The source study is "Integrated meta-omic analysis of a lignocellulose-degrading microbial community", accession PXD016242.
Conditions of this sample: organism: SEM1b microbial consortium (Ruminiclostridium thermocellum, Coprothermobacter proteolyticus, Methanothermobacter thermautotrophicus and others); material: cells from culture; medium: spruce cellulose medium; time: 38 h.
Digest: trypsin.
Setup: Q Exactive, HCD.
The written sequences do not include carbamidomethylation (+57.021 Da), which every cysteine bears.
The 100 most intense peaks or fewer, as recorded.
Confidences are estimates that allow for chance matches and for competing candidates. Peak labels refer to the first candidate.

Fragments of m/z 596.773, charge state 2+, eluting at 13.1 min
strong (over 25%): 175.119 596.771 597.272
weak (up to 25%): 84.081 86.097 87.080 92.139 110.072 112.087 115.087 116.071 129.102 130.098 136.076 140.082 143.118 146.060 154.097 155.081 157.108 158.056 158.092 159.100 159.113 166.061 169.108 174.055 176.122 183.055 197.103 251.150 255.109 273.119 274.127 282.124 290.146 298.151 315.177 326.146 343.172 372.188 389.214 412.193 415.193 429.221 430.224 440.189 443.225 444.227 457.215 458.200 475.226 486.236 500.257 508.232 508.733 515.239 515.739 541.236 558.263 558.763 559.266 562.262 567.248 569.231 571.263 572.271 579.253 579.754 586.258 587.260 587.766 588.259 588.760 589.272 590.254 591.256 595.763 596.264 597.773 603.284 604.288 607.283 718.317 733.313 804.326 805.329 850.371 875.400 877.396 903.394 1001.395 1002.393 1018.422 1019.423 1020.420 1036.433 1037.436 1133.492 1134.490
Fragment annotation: y1 175.119, y2 290.146, y3 389.214, y4 607.283, y6 850.371, y8 1036.433, b3 343.172, b4 457.215, b5 586.258, b6 804.326, b7 903.394, b8 1018.422, y1-H2O 157.108, y1-NH3 158.092, y2-NH3 273.119, y3-NH3 372.188, y4-H2O 589.272, y4-NH3 590.254, y5-H2O 718.317, b2-NH3 197.103, b3-NH3 326.146, b4-NH3 440.189, b5-NH3 569.231, b8-NH3 1001.395, a3 315.177, a4 429.221, a5 558.263, a7 875.400, parent-H2O++ 587.766, parent-NH3++ 588.259, parent++ 596.771, R-NH3 immonium 112.087, y1 M+1 176.122, a4 M+1 430.224, a5 M+1 559.266, b5 M+1 587.260, parent-NH3++ M+1 588.760, y4-NH3 M+1 591.256, parent++ M+1 597.272, parent++ M+2 597.773, b6 M+1 805.329, b8-NH3 M+1 1002.393, b8 M+1 1019.423, b8 M+2 1020.420, y8 M+1 1037.436
Plausible peptides:
1. RGENEW(+31.99)VDR | 0.90
Modified residues: dioxidation on W6 | Calculated monoisotopic mass: 1191.5269 Da | Share of listed intensity explained: 75% | Bonds covered: 7 of 8 | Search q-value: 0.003 | Species: Coprothermobacter proteolyticus